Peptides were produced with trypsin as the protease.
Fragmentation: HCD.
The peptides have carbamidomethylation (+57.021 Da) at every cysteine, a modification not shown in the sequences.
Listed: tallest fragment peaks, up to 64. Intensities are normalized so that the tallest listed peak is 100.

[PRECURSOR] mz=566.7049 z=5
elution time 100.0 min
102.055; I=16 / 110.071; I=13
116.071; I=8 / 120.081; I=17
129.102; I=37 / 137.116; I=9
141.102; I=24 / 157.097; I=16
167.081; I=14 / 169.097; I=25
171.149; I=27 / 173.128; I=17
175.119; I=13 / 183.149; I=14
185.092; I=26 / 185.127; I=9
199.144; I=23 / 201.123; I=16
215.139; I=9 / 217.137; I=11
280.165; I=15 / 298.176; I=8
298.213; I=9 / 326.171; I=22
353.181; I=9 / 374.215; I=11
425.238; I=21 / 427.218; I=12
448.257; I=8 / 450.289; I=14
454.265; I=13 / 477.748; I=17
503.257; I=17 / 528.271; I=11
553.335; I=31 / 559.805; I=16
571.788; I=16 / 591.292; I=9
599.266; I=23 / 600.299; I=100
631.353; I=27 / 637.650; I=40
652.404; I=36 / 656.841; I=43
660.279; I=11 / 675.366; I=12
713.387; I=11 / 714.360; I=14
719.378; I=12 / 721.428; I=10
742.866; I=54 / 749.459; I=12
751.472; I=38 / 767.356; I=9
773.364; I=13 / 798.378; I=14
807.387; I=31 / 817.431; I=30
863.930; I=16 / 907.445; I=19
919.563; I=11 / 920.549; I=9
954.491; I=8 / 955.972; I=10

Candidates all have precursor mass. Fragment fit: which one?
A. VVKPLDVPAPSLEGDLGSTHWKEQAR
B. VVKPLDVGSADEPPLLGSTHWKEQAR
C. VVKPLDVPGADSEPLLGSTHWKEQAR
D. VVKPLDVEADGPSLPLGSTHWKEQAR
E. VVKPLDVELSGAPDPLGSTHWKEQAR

Final answer: A, VVKPLDVPAPSLEGDLGSTHWKEQAR.

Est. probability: 0.99
Ions assigned: 175.119 is y1; 374.215 is y3; 503.257 is y4; 631.353 is y5; 817.431 is y6; 954.491 is y7; 477.748 is y7++; 528.271 is y8++; 571.788 is y9++; 600.299 is y10++; 656.841 is y11++; 714.360 is y12++; 742.866 is y13++; 807.387 is y14++; 863.930 is y15++; 907.445 is y16++; 955.972 is y17++; 637.650 is y17+++; 199.144 is b2; 652.404 is b6; 751.472 is b7; 919.563 is b9; 591.292 is y10-H2O++; 798.378 is y14-H2O++; 171.149 is a2; 141.102 is PA-CO internal; 157.097 is PS-CO internal; 167.081 is PS-H2O internal; 169.097 is PA internal; 173.128 is SL-CO internal; 185.092 is PS internal; 201.123 is SL internal; 280.165 is PSL-H2O internal; 298.176 is PSL internal; 326.171 is PLD internal; 353.181 is PAPS internal; 425.238 is PLDV internal; 427.218 is PSLE internal; 454.265 is KPLD internal; 599.266 is PSLEGD internal; 102.055 is immonium E; 110.071 is immonium H